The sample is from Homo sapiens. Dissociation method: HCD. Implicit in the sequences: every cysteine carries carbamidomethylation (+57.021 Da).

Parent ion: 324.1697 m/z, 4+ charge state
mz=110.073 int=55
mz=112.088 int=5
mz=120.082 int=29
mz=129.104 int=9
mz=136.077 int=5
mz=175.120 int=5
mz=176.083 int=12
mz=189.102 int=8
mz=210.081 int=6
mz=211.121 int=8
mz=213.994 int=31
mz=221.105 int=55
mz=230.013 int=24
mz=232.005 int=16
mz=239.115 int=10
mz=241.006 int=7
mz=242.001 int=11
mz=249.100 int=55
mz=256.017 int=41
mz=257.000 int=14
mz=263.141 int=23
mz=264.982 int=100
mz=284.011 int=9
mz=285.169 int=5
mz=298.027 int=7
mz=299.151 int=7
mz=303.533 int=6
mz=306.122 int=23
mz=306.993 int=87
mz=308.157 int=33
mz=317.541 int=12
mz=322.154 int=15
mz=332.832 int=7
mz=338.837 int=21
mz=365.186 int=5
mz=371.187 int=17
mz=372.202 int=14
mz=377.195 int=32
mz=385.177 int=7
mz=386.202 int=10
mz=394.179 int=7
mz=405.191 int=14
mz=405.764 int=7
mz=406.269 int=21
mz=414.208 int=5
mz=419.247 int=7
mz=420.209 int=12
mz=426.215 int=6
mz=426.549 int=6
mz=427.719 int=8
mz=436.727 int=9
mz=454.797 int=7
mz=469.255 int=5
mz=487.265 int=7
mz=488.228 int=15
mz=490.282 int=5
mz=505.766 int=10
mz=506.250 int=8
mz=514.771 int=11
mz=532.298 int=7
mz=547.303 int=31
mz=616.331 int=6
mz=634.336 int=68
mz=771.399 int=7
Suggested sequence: QHGVTHSGARPF, near certain
PTMs: none | Chemical formula: C56H84N20O16 | Precursor mass error: +9.5 ppm | Backbone bonds with an ion: 8 of 11 | Observed mass: 1292.650 Da
Peak annotations:
m/z 263.141: y2
m/z 419.247: y3
m/z 490.282: y4
m/z 547.303: y5
m/z 634.336: y6
m/z 771.399: y7
m/z 386.202: y7++
m/z 436.727: y8++
m/z 514.771: y10++
m/z 616.331: y6-H2O
m/z 377.195: y7-H2O++
m/z 427.719: y8-H2O++
m/z 505.766: y10-H2O++
m/z 249.100: b2-NH3
m/z 306.122: b3-NH3
m/z 405.191: b4-NH3
m/z 322.154: b6-NH3++
m/z 394.179: b8-NH3++
m/z 285.169: internal GAR
m/z 372.202: internal SGAR
m/z 110.073: imm. H
m/z 112.088: imm. R-NH3
m/z 120.082: imm. F